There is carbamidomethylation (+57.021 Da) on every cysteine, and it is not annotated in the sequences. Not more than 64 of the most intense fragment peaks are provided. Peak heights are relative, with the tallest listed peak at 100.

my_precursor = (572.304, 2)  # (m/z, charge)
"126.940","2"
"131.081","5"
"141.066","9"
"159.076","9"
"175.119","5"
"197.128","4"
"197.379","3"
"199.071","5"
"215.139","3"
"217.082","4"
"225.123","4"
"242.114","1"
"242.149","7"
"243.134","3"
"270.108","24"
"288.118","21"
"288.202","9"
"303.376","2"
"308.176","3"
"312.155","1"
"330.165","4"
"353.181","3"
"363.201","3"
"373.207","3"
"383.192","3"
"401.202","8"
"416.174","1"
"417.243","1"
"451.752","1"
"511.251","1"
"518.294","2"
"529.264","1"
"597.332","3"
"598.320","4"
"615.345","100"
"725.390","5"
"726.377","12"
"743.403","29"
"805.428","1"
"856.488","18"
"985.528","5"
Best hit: ASELQPTELR [0.99]
PTMs: none | Chemical formula: C48H82N14O18 | Calculated monoisotopic mass: 1142.5932 Da | Intensity explained: 95% | Bonds covered: 8 of 9 | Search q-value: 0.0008
Annotated peaks:
| m/z | ion |
|---|---|
| 615.345 | y5 |
| 743.403 | y6 |
| 270.108 | b3-H2O |
| 288.118 | b3 |
| 856.488 | y7 |
| 726.377 | y6-NH3 |
| 288.202 | y2 |
| 159.076 | b2 |
| 141.066 | b2-H2O |
| 401.202 | b4 |
| 242.149 | internal-LQ |
| 985.528 | y8 |
| 131.081 | a2 |
| 175.119 | y1 |
| 199.071 | internal-SE-H2O |
| 725.390 | y6-H2O |
| 225.123 | internal-EL-H2O |
| 330.165 | internal-SEL |
| 217.082 | internal-SE |
| 598.320 | y5-NH3 |
| 383.192 | b4-H2O |
| 373.207 | a4 |
| 363.201 | y6-H2O 2+ |
| 215.139 | internal-EL-CO |
| 243.134 | internal-EL |
| 308.176 | y5 2+ |
| 597.332 | y5-H2O |
| 518.294 | y4 |
| 529.264 | b5 |
| 312.155 | internal-SEL-H2O |
| 417.243 | y3 |
| 511.251 | b5-H2O |

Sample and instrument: Proteins were digested with trypsin. The experiment used HCD for fragmentation.